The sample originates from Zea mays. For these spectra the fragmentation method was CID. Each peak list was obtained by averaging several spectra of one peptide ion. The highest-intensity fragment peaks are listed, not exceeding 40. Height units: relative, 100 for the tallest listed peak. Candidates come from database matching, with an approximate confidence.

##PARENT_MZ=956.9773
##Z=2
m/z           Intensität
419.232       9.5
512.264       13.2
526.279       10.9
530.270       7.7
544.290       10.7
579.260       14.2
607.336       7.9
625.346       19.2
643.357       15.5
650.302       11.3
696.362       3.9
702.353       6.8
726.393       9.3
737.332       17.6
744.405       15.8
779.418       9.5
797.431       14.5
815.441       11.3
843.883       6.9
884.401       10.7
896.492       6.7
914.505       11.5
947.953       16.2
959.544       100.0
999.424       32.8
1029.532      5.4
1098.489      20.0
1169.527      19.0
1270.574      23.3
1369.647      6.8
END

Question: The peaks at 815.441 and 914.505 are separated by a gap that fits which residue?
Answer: The distance between the peaks is 99.064, which fits the residue mass of valine (V), 99.068.

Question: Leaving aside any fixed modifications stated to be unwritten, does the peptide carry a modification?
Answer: Yes. Modification(s): carbamidomethylation on C14.

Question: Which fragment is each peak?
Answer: 419.23 = y3, 526.28 = b5-H2O, 544.29 = b5, 579.26 = y4, 625.35 = b6-H2O, 643.36 = b6, 650.30 = y5, 726.39 = b7-H2O, 737.33 = y6, 744.41 = b7, 797.43 = b8-H2O, 815.44 = b8, 843.88 = y15^2, 884.40 = y7, 896.49 = b9-H2O, 914.51 = b9, 947.95 = precursor-H2O^2, 999.42 = y8, 1029.53 = b10, 1098.49 = y9, 1169.53 = y10, 1270.57 = y11, 1369.65 = y12

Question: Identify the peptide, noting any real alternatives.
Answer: ILSETVTAVDFSAC(+57.02)PFR
Probability: 0.99